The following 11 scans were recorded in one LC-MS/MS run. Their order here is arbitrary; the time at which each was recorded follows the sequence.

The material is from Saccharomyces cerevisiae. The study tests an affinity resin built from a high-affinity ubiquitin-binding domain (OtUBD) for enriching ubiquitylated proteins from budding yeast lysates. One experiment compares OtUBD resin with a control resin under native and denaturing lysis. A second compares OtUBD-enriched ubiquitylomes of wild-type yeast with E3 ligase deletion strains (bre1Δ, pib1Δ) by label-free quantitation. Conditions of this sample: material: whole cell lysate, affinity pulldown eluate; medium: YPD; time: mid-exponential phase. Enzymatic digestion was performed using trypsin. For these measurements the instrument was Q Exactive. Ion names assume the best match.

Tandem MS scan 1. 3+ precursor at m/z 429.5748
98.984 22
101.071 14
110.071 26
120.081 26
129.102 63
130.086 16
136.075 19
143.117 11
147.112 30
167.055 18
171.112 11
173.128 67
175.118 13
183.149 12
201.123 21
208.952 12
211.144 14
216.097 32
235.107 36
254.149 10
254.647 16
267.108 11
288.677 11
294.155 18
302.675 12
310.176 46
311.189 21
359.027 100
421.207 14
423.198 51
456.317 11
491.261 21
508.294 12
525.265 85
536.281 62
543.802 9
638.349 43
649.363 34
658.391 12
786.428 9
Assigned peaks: 147.11 -> y_1, 310.18 -> y_2, 525.27 -> y_4, 638.35 -> y_5, 294.16 -> b_3, 423.20 -> b_4, 536.28 -> b_5, 649.36 -> b_6, 130.09 -> y_1-NH3, 421.21 -> y_3-NH3, 129.10 -> a_2, 173.13 -> internal LS-CO, 201.12 -> internal LS, 216.10 -> internal SQ, 267.11 -> internal HE, 101.07 -> Q immonium, 110.07 -> H immonium, 136.08 -> Y immonium
Top candidate: GVHELLLSQYK (high)
RT: 88.2 min

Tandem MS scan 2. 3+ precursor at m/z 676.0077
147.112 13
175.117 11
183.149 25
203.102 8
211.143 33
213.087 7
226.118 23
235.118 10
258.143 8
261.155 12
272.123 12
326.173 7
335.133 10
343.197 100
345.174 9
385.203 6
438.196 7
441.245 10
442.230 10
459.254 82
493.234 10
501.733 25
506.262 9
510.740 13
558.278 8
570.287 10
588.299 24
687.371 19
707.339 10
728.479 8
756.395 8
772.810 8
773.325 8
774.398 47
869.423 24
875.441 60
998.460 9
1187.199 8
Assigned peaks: 147.11 -> y_1, 261.16 -> y_2, 459.25 -> y_4, 588.30 -> y_5, 687.37 -> y_6, 774.40 -> y_7, 875.44 -> y_8, 570.29 -> b_5, 707.34 -> b_6, 345.17 -> y_3-NH3, 441.25 -> y_4-H2O, 442.23 -> y_4-NH3, 213.09 -> b_2-H2O, 510.74 -> b_9-H2O++, 203.10 -> a_2, 235.12 -> internal PH
Top candidate: ETNKPHTETITSVEPTNK (high)
RT: 48.8 min

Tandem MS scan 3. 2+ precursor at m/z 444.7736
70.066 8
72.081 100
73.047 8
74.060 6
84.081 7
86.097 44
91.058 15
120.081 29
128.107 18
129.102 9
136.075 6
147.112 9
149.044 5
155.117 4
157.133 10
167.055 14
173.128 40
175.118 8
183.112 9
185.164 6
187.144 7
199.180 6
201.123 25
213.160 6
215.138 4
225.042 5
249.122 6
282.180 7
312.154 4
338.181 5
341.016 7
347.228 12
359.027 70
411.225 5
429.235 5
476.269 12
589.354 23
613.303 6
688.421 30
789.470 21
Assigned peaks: 147.11 -> y_1, 347.23 -> y_3, 476.27 -> y_4, 589.35 -> y_5, 688.42 -> y_6, 789.47 -> y_7, 201.12 -> b_2, 129.10 -> y_1-H2O, 183.11 -> b_2-H2O, 282.18 -> b_3-H2O, 173.13 -> a_2, 185.16 -> internal VI-CO, 213.16 -> internal VI, 429.24 -> internal VIES, 72.08 -> V immonium, 74.06 -> T immonium, 84.08 -> K-NH3 immonium, 86.10 -> L/I immonium
Top candidate: VTVIESIK (high)
RT: 73.4 min

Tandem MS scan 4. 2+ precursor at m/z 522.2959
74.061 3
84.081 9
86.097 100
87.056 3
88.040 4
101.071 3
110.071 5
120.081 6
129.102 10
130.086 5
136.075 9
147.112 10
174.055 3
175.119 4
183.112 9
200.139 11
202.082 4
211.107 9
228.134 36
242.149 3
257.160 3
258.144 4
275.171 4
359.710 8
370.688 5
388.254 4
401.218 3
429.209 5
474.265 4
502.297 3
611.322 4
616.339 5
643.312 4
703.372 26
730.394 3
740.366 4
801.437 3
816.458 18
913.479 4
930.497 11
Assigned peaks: 147.11 -> y_1, 275.17 -> y_2, 388.25 -> y_3, 502.30 -> y_4, 616.34 -> y_5, 703.37 -> y_6, 816.46 -> y_7, 930.50 -> y_8, 228.13 -> b_2, 129.10 -> y_1-H2O, 130.09 -> y_1-NH3, 257.16 -> y_2-H2O, 258.14 -> y_2-NH3, 913.48 -> y_8-NH3, 211.11 -> b_2-NH3, 200.14 -> a_2, 202.08 -> internal SN, 242.15 -> internal LQ, 429.21 -> internal NISN, 84.08 -> K-NH3 immonium, 86.10 -> L/I immonium, 87.06 -> N immonium, 101.07 -> Q immonium
Top candidate: INISNNLQK (high)
RT: 58.7 min

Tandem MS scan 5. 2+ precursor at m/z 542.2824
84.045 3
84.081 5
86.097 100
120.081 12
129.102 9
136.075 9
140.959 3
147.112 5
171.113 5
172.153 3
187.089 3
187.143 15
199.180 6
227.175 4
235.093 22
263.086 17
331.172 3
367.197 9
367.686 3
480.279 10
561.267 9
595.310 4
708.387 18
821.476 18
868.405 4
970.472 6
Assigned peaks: 147.11 -> y_1, 367.20 -> y_3, 480.28 -> y_4, 595.31 -> y_5, 708.39 -> y_6, 821.48 -> y_7, 970.47 -> y_8, 263.09 -> b_2, 129.10 -> y_1-H2O, 235.09 -> a_2, 171.11 -> internal LG, 199.18 -> internal LL-CO, 227.18 -> internal LL, 84.08 -> K-NH3 immonium, 86.10 -> L/I immonium, 136.08 -> Y immonium
Top candidate: LC[Methylthio]LLDLGYK (high)
RT: 149.9 min

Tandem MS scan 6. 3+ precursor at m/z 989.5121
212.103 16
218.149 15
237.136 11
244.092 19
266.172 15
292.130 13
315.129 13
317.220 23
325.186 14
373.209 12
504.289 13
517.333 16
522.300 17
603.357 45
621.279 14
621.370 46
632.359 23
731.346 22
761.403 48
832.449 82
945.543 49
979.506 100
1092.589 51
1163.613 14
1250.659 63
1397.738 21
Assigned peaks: 218.15 -> y_2, 317.22 -> y_3, 517.33 -> y_5, 632.36 -> y_6, 761.40 -> y_7, 979.51 -> y_9, 1092.59 -> y_10, 1250.66 -> y_12, 1397.74 -> y_13, 522.30 -> b_5, 621.37 -> b_6, 945.54 -> b_9, 504.29 -> b_5-H2O, 603.36 -> b_6-H2O, 212.10 -> internal PN, 237.14 -> internal HV, 244.09 -> internal QD, 292.13 -> internal YQ, 315.13 -> internal QDA, 325.19 -> internal PNL
Top candidate: LAHVTVPNLYQDAFFSALFAEDSLVAK (high)
RT: 168.2 min

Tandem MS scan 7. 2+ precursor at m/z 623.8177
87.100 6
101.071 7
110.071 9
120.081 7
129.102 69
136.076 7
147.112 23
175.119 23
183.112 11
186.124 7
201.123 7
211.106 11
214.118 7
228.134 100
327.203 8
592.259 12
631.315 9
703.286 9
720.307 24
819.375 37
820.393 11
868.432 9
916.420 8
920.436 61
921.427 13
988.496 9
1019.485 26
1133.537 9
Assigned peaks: 147.11 -> y_1, 592.26 -> y_5, 720.31 -> y_6, 819.38 -> y_7, 920.44 -> y_8, 1019.49 -> y_9, 1133.54 -> y_10, 228.13 -> b_2, 327.20 -> b_3, 129.10 -> y_1-H2O, 703.29 -> y_6-NH3, 211.11 -> b_2-NH3, 183.11 -> internal VT-H2O, 186.12 -> internal NV-CO, 201.12 -> internal VT, 214.12 -> internal NV, 101.07 -> Q immonium
Top candidate: INVTVQNSEDK (high)
RT: 48.5 min

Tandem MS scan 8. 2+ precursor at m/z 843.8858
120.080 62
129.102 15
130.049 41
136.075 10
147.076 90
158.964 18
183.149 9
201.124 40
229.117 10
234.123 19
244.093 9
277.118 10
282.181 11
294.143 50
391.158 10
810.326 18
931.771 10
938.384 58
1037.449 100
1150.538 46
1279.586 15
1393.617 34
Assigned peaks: 147.08 -> y_1, 294.14 -> y_2, 229.12 -> b_2, 810.33 -> b_7, 938.38 -> b_8, 1037.45 -> b_9, 1150.54 -> b_10, 1279.59 -> b_11, 1393.62 -> b_12, 130.05 -> y_1-NH3, 277.12 -> y_2-NH3, 391.16 -> y_3-NH3, 201.12 -> a_2, 244.09 -> internal EN, 120.08 -> F immonium
Top candidate: DIEGEHEQVLENFQ (high)
RT: 104.3 min

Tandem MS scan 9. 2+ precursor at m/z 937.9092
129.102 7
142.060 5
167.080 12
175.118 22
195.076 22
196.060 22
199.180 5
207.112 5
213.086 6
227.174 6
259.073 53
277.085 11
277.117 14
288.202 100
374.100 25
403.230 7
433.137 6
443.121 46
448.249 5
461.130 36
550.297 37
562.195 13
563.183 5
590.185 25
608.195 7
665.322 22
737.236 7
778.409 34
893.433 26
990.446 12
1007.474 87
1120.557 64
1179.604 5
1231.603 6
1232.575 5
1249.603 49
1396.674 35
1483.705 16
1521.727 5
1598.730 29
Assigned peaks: 175.12 -> y_1, 288.20 -> y_2, 403.23 -> y_3, 550.30 -> y_4, 665.32 -> y_5, 778.41 -> y_6, 893.43 -> y_7, 1007.47 -> y_8, 1120.56 -> y_9, 1249.60 -> y_10, 1396.67 -> y_11, 1483.71 -> y_12, 1598.73 -> y_13, 277.09 -> b_2, 990.45 -> y_8-NH3, 1231.60 -> y_10-H2O, 1232.58 -> y_10-NH3, 213.09 -> b_2-CH4SO, 259.07 -> b_2-H2O, 374.10 -> b_3-H2O, 461.13 -> b_4-H2O, 608.20 -> b_5-H2O, 737.24 -> b_6-H2O, 277.12 -> internal FE
Top candidate: EM[Oxidation]DSFEINDLDFDLR (high)
RT: 151.7 min

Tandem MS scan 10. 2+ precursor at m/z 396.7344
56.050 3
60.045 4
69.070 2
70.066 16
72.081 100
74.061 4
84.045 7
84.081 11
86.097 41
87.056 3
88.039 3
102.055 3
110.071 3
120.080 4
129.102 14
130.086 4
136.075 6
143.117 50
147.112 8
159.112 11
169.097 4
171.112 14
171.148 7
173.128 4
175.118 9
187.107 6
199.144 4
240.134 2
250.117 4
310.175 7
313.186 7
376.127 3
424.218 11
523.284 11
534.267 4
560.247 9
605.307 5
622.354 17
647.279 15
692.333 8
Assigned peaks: 147.11 -> y_1, 310.18 -> y_2, 424.22 -> y_3, 523.28 -> y_4, 622.35 -> y_5, 171.11 -> b_2, 129.10 -> y_1-H2O, 130.09 -> y_1-NH3, 143.12 -> a_2, 171.15 -> internal VV-CO, 199.14 -> internal VV, 313.19 -> internal VVN, 72.08 -> V immonium, 84.08 -> K-NH3 immonium, 87.06 -> N immonium, 136.08 -> Y immonium
Top candidate: AVVVNYK (high)
RT: 47.5 min

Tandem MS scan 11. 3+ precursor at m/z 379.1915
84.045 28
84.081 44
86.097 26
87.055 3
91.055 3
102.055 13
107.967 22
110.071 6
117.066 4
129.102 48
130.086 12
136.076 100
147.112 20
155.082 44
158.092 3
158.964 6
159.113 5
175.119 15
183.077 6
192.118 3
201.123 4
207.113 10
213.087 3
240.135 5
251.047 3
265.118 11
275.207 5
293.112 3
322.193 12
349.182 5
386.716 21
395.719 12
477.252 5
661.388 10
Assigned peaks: 147.11 -> y_1, 275.21 -> y_2, 661.39 -> y_5, 395.72 -> y_6++, 477.25 -> y_7++, 183.08 -> b_2, 129.10 -> y_1-H2O, 130.09 -> y_1-NH3, 322.19 -> y_5-H2O++, 386.72 -> y_6-H2O++, 84.05 -> a_1, 155.08 -> a_2, 265.12 -> internal YE-CO, 293.11 -> internal YE, 84.08 -> K-NH3 immonium, 102.06 -> E immonium, 136.08 -> Y immonium
Top candidate: [Gln->pyro-Glu]-QAYEEEKKK (high)
RT: 24.6 min